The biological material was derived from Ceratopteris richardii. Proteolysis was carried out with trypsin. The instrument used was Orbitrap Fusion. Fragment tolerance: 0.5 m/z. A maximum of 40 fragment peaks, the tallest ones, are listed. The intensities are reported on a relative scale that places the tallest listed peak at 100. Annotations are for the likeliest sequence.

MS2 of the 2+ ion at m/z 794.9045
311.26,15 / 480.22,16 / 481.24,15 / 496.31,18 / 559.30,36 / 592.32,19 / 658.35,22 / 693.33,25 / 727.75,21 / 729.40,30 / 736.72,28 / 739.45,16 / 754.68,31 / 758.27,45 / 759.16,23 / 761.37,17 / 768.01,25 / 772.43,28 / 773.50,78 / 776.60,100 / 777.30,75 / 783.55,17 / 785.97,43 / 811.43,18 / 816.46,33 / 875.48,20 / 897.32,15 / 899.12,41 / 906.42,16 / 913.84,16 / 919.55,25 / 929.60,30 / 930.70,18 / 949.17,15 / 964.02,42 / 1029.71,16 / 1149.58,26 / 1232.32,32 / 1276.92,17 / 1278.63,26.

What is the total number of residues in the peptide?
14 residues.

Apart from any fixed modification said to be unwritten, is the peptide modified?
Nope.

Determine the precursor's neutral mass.
1587.794 Da, the result of (m/z minus 1.00728) times 2.

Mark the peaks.
y5 = 559.30 | y6 = 658.35 | y7 = 729.40 | y8 = 816.46 | y9 = 929.60 | y11 = 1149.58 | y12 = 1278.63 | b2 = 311.26 | b6 = 773.50 | parent-H2O 2+ = 785.97 | y9 13C = 930.70

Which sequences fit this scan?
FYEGYLSAVAEAIR
Match probability: 0.99

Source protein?
Beta-glucosidase (KP509_11G082200, A0A8T2TRM4), residues 430 to 443.